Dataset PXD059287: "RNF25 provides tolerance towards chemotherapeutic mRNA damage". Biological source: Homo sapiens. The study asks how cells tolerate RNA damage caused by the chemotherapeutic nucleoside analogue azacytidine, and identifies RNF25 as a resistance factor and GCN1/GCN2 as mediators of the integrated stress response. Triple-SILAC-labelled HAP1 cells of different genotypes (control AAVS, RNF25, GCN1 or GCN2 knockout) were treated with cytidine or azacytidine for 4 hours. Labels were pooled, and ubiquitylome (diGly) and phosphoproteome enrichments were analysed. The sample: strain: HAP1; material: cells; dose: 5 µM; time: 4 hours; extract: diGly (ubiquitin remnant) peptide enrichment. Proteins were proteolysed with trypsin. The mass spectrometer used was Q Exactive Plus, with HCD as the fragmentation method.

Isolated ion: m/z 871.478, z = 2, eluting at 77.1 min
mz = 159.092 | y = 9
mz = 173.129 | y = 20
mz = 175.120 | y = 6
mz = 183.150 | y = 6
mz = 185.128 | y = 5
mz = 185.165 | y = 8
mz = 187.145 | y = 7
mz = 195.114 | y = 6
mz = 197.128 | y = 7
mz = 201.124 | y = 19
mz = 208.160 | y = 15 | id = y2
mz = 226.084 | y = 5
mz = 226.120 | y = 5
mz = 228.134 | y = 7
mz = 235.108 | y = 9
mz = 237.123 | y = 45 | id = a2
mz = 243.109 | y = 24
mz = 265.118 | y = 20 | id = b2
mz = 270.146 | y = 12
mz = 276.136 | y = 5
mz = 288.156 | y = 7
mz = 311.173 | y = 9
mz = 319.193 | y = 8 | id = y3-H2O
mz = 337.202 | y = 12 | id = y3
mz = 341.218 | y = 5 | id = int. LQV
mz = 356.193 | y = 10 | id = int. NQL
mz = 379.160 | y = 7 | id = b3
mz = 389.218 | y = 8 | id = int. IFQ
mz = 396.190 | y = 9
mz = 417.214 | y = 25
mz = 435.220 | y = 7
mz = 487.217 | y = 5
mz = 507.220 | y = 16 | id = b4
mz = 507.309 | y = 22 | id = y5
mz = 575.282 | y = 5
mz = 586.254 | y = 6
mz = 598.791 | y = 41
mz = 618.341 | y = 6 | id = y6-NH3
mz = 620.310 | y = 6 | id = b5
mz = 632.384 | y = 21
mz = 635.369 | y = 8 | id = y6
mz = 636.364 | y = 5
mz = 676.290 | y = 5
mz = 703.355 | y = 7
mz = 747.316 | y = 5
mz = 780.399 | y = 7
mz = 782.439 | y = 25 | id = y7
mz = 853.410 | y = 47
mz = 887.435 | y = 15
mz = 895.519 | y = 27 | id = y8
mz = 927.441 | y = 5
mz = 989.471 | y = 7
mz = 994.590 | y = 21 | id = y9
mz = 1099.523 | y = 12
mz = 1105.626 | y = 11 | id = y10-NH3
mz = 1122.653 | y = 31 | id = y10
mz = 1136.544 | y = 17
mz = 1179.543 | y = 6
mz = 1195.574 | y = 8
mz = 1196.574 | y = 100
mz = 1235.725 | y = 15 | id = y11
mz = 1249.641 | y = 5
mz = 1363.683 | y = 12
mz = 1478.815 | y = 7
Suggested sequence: TYNQLQVIFQGIEGK(+4)
Chance of being right: 99%
PTMs: a SILAC label on K15
Explained intensity: 36%
Cleavages seen: 11 of 14
Protein's organism: Homo sapiens
Observed mass: 1740.941 Da
Order taken from the database: T1-Y2, G11-I12, G14-K15